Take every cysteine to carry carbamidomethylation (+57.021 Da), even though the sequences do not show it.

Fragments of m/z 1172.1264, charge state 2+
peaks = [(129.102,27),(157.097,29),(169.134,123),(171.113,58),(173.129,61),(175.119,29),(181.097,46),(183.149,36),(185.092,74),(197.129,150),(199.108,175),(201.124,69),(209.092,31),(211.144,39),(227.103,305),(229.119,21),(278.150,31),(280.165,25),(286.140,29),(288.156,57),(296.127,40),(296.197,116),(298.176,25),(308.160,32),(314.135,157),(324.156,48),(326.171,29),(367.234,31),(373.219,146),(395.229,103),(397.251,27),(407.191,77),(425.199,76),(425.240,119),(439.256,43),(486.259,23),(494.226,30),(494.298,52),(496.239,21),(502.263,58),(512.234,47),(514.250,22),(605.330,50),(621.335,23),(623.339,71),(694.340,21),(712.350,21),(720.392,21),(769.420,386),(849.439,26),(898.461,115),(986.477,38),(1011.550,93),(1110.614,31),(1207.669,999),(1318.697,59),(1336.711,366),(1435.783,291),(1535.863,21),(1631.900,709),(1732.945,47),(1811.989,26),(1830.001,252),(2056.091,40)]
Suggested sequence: SISPEPTPVVEPVIEPAVEPTR
ID confidence: high, 99%
Chemical formula: C105H171N25O35 | Calculated mass: 2342.2369 Da | Backbone bonds with an ion: 15 of 21 | Protein's organism: Spodoptera frugiperda | Observed mass: 2342.238 Da | Stretches of unproven order: S1-I2, P4-E5, P8-V9, P16-V18, P20-T21
Ions assigned: 157.097 int SP-CO | 169.134 int PV-CO | 171.113 int AV | 173.129 a2 | 175.119 y1 | 181.097 int PT-H2O | 185.092 int SP | 197.129 int PV | 199.108 int PT | 201.124 b2 | 209.092 int PE-H2O | 227.103 int PE | 229.119 int VE | 280.165 int ISP-H2O | 288.156 b3 | 296.127 int SPE-H2O | 296.197 int PVV | 298.176 int ISP | 308.160 int VEP-H2O | 314.135 int SPE | 324.156 int PEP | 326.171 int VEP | 373.219 y3 | 395.229 int PTPV | 425.240 int PVVE | 439.256 int EPVI | 486.259 a5 | 494.298 int PTPVV | 496.239 b5-H2O | 502.263 y4 | 514.250 b5 | 623.339 int PTPVVE | 694.340 b7-H2O | 712.350 b7 | 769.420 y7 | 898.461 y8 | 1011.550 y9 | 1110.614 y10 | 1207.669 y11 | 1318.697 y12-H2O | 1336.711 y12 | 1435.783 y13 | 1631.900 y15 | 1732.945 y16 | 1811.989 y17-H2O | 1830.001 y17 | 2056.091 y19

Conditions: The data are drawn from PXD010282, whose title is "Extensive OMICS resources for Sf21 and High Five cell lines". Organisms in this study: Spodoptera frugiperda and Trichoplusia ni. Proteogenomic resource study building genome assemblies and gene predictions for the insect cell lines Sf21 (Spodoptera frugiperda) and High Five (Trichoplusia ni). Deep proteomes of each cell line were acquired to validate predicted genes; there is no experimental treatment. Conditions of this sample: strain: Sf21; material: cells; extract: tryptic peptides, high pH reversed-phase prefractionated; method: MaxQuant Andromeda peak list, HCD FTMS. The protease used was trypsin. Where isotope peaks gave a fragment's charge, it was converted to its singly charged m/z.